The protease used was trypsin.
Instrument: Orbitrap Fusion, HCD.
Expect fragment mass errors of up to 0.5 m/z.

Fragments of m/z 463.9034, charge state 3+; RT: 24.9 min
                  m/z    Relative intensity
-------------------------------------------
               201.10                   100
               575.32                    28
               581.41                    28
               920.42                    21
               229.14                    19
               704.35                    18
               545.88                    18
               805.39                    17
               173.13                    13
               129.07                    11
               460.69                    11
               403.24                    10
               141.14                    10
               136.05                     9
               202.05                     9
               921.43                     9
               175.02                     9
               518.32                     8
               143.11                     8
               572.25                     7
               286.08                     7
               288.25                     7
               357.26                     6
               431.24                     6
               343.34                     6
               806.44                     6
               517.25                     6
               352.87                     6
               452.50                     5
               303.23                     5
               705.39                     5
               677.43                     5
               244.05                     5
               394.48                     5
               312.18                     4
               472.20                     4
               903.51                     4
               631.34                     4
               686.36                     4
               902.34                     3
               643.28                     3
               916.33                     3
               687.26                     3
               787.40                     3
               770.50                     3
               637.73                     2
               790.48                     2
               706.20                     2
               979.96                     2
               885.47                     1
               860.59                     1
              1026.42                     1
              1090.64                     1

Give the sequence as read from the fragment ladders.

Precursor m/z 463.9034, charge 3+, neutral mass 1388.688 Da.

y-ion series, C-terminus onward, starting at 19.018 (water plus a proton):
y1 175.02: +156.00 = R
y2 303.23: +128.21 = K/Q
y3 431.24: +128.01 = K/Q
y4 518.32: +87.08 = S
y5 575.32: +57.00 = G
y6 704.35: +129.03 = E
y7 805.39: +101.04 = T
y8 920.42: +115.03 = D
y10 1090.64: +170.22 = a gap consistent with A + V, or G + L/I
How far from the last y ion to MH+? 299.06 = a gap consistent with L/I + W

b series from the N-terminal end, starting value H+ (1.007):
b2 229.14: +228.13 = a gap consistent with D + L/I, or E + V, or M + P, or N + N
b(n) 357.26: +128.12 = a gap consistent with K/Q, or A + G
b(n) 686.36: +329.10 = an unread stretch

Joining the ladders at b 229.14 and y 1090.64: 70.92 = A
Joining the ladders at b 357.26 and y 1090.64: 57.20 = G
Joining the ladders at b 357.26 and y 920.42: 113.02 = L/I

Sequence with mass gaps: [gap 228.13]AGLDTEGS(K/Q)(K/Q)R. I and L are not distinguished.

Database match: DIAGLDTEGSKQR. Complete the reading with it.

DI accounts for the 228.13 gap (calc. 228.111).
Peptide mass: 1388.690 Da (calculated).

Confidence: confident, 99%
Peaks accounted for:
m/z 175.02: y(1)
m/z 201.10: a(2)
m/z 229.14: b(2)
m/z 286.08: y(2)-NH3
m/z 288.25: y(5)(2+)
m/z 303.23: y(2)
m/z 352.87: y(6)(2+)
m/z 357.26: b(4)
m/z 403.24: y(7)(2+)
m/z 431.24: y(3)
m/z 460.69: y(8)(2+)
m/z 517.25: y(9)(2+)
m/z 518.32: y(4)
m/z 545.88: y(10)(2+)
m/z 572.25: y(11)-H2O(2+)
m/z 575.32: y(5)
m/z 581.41: y(11)(2+)
m/z 637.73: y(12)(2+)
m/z 686.36: b(7)
m/z 704.35: y(6)
m/z 705.39: y(6) 13C
m/z 805.39: y(7)
m/z 806.44: y(7) 13C
m/z 920.42: y(8)
m/z 921.43: y(8) 13C
m/z 1090.64: y(10)